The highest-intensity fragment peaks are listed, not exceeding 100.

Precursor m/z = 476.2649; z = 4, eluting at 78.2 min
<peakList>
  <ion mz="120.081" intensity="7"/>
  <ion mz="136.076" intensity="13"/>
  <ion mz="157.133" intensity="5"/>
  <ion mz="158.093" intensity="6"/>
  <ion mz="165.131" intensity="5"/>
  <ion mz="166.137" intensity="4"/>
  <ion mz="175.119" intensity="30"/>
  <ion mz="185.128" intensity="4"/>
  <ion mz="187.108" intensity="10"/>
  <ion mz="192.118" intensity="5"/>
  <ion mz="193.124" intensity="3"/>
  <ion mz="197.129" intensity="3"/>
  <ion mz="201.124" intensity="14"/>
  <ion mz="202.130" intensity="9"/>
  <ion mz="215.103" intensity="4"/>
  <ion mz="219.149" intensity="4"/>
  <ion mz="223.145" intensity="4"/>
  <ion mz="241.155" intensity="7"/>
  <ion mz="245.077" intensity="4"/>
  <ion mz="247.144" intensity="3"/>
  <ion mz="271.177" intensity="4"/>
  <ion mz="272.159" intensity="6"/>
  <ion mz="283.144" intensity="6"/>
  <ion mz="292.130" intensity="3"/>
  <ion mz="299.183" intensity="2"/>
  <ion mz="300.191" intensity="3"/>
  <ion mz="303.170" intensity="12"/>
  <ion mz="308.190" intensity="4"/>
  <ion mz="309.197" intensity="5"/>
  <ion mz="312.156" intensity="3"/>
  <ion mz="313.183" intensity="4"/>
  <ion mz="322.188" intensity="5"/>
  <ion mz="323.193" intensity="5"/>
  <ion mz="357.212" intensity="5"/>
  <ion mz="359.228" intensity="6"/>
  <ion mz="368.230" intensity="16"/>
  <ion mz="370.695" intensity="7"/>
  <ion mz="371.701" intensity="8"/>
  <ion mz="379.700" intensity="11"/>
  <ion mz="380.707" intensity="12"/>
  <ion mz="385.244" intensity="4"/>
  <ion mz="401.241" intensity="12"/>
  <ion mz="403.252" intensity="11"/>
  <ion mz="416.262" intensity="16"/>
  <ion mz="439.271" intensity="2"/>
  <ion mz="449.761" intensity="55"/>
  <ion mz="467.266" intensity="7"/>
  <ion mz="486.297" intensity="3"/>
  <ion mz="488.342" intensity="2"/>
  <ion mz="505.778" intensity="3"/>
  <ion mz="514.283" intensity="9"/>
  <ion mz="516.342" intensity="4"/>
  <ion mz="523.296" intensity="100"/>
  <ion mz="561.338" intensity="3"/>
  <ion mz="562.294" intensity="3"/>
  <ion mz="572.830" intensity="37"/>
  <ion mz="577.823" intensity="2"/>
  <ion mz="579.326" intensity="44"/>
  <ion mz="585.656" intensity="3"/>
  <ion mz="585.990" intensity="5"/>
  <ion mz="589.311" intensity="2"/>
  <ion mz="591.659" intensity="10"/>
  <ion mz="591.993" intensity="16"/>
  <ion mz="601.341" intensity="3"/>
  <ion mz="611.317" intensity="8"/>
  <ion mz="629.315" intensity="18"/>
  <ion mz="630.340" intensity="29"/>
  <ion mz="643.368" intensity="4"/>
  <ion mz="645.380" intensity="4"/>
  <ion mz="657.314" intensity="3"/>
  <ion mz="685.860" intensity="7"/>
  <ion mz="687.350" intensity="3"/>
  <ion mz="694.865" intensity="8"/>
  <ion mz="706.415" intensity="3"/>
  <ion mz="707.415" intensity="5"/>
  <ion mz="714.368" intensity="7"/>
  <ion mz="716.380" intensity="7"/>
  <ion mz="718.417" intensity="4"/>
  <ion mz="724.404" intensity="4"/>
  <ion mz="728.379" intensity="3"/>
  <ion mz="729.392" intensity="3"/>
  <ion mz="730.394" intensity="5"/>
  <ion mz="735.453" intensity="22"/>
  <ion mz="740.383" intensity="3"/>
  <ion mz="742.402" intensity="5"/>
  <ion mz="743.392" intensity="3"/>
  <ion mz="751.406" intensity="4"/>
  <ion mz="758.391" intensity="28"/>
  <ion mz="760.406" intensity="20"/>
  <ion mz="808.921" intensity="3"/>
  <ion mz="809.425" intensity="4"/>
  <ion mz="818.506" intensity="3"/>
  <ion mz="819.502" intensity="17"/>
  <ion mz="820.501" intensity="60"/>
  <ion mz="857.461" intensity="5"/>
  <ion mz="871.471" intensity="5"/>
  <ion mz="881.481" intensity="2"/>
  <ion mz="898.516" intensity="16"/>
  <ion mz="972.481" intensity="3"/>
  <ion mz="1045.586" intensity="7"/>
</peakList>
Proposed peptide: (me2)-TK(me2)DIEDVFYK(me2)YGAIR
Estimated probability: 0.90
Alternatives: n/a
Modified residues: dimethylation on the N-terminus, dimethylation on K2 and dimethylation on K10
Monoisotopic mass: 1901.0298 Da
Error: +0.3 ppm
Share of listed intensity explained: 64%
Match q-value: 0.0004
Protein match: Serine/arginine-rich splicing factor 1 (Srsf1, Q6PDM2)
Position in protein: 29-43
Protein's organism: Mus musculus
Neutral mass: 1901.030 Da
Matched peaks:
imm F 120.081
imm Y 136.076
int AI-CO 157.133
y1-NH3+ 158.093
y1+ 175.119
int AI 185.128
int DV-CO 187.108
b3-H2O++ 192.118
b3++ 201.124
int DV 215.103
int VF-CO 219.149
int ED 245.077
int VF 247.144
y2-NH3+ 271.177
int K(me2)D 272.159
int YGA 292.130
b5-H2O++ 313.183
b5++ 322.188
y6++ 368.230
b6-H2O++ 370.695
b6++ 379.700
int K(me2)DI 385.244
b3+ 401.241
y4+ 416.262
y7++ 449.761
int FYK(me2) 467.266
y8++ 523.296
y5-NH3+ 562.294
y9++ 572.830
y5+ 579.326
y14+++ 591.659
y14+++ 13C 591.993
y10++ 630.340
b5+ 643.368
y11-H2O++ 685.860
y11++ 694.865
a6+ 730.394
y6+ 735.453
b6-H2O+ 740.383
y12-H2O++ 742.402
y12++ 751.406
b6+ 758.391
y13++ 808.921
y13++ 13C 809.425
b7+ 857.461
y7-NH3+ 881.481
y7+ 898.516
y8+ 1045.586

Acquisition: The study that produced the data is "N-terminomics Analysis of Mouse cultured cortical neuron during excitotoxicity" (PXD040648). Sample: Mus musculus. The sample: strain: C57BL/6; material: primary cortical neurons (embryonic, 7 days in vitro); medium: neurobasal medium with B27; extract: N-terminal peptide enrichment (TAILS); fraction: fraction 2. Peptides were produced with trypsin as the protease. Measured on LTQ Orbitrap (HCD).